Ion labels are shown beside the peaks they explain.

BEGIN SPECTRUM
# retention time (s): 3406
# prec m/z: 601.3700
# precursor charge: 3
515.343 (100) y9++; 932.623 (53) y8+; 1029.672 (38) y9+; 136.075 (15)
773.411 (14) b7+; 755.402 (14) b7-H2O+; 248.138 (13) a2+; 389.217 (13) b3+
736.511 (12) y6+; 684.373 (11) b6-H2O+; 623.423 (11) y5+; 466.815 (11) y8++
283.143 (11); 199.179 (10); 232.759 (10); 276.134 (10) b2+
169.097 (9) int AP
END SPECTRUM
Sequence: QFLIAEAPPVLILHLK [high]
Mods: none
Elemental formula: C88H144N20O20
Error: +0.9 ppm
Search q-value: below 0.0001
Species: Nezara viridula
Residues the ladder does not order: Q1-F2, I4-A7, P9-V10, I12-K16

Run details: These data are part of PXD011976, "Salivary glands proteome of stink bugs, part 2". Sample from Nezara viridula. Recorded for this sample: material: salivary glands; sex and stage: mature female; extract: soluble protein extract, trypsin digest. For digestion, trypsin was used. Tandem mass spectra were obtained on Q Exactive Plus.